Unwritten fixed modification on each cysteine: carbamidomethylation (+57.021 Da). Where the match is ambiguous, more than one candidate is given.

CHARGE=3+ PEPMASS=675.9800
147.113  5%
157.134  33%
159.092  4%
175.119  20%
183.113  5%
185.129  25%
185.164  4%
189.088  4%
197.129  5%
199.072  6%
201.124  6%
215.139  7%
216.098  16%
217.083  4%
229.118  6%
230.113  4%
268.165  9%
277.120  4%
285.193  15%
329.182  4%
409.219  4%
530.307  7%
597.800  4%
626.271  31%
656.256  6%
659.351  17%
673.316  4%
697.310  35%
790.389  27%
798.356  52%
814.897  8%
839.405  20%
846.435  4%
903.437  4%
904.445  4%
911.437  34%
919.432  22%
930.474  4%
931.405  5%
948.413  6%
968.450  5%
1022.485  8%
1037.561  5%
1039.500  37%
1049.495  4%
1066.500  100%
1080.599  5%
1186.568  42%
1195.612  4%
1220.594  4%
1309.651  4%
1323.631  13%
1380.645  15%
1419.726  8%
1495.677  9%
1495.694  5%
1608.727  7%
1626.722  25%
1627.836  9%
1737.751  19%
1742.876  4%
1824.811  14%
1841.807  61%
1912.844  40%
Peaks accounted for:
175.119  y1 +R
409.219  y3 +FS
626.271  y5 +GC
697.310  y6 +A
798.356  y7 +T
911.437  y8 +L
1039.500  y9 +Q
1186.568  y10 +F
1323.631  y11 +H
1380.645  y12 +G
1495.677  y13 +D
1626.722  y14 +M
1841.807  y16 +SQ
1912.844  y17 +A
185.129  b2 +IA
1737.751  y15-NH3
948.413  y17-NH3 2+
157.134  a2
197.129  int. LT-H2O
215.139  int. LT
216.098  int. SQ
230.113  int. TAG
Candidate peptides:
1. IASQMDGHFQLTAGCFSR (prob. 0.99)
Modified residues: only the fixed ones | Chemical formula: C86H132N26O27S2 | Share of listed intensity explained: 57% | Backbone bonds with an ion: 14 of 17 | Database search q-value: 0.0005 | Protein's organism: Enterobacter cloacae | Measured neutral mass: 2024.918 Da

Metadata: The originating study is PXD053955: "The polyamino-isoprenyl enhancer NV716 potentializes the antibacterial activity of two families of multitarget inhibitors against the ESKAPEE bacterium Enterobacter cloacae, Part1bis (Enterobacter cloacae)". Source species: Enterobacter cloacae. For digestion, trypsin was used. Instrument used: Q Exactive Plus. Multiply charged fragments may be listed at their singly charged m/z, since the data were charge-deconvoluted.